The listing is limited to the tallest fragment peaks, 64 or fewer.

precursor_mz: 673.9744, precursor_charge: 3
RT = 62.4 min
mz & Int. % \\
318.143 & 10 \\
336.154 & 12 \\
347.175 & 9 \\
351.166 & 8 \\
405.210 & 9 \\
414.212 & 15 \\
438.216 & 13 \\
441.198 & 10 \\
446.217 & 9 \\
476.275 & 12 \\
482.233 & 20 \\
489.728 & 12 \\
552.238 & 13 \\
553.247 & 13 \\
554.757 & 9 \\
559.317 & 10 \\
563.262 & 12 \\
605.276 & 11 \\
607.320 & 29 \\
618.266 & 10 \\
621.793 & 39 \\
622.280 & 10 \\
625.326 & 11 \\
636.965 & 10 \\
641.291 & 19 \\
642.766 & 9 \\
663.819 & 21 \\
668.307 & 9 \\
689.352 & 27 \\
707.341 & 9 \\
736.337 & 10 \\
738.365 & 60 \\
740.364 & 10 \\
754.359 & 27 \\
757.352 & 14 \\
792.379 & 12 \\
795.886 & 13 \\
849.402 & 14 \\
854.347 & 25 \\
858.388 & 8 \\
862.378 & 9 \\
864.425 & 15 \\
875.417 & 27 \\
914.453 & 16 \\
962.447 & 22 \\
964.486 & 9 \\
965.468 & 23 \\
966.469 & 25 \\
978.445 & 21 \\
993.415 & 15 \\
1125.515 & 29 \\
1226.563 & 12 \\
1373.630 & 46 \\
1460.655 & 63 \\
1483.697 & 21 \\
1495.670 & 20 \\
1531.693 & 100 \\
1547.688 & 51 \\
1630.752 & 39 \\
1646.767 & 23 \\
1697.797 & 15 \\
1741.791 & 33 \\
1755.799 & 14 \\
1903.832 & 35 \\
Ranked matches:
1. NM(+15.99)QVASFTYSHMMSLTR | almost certain
Monoisotopic mass: 2018.9012 Da
Precursor mass error: +0.1 ppm
Share of listed intensity explained: 44%
Bonds covered: 11 of 16
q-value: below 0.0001
Order not fixed by the main ion series: N1-Q3, S14-R17
Peak annotations: y13 1531.693, y12 1460.655, y6 738.365, y11 1373.630, y14 1630.752, y15-NH3 1741.791, y5 607.320, y9 1125.515, y7 875.417, y8 962.447, y13-H2O²⁺ 757.352, y7²⁺ 438.216, y4 476.275, y10 1226.563, int SFT 336.154, y9²⁺ 563.262, y10-NH3²⁺ 605.276, int SFT-H2O 318.143, prec-NH3³⁺ 668.307, int VASF 405.210, y7-NH3 858.388

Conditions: Digestion enzyme: trypsin. Source instrument: timsTOF Pro.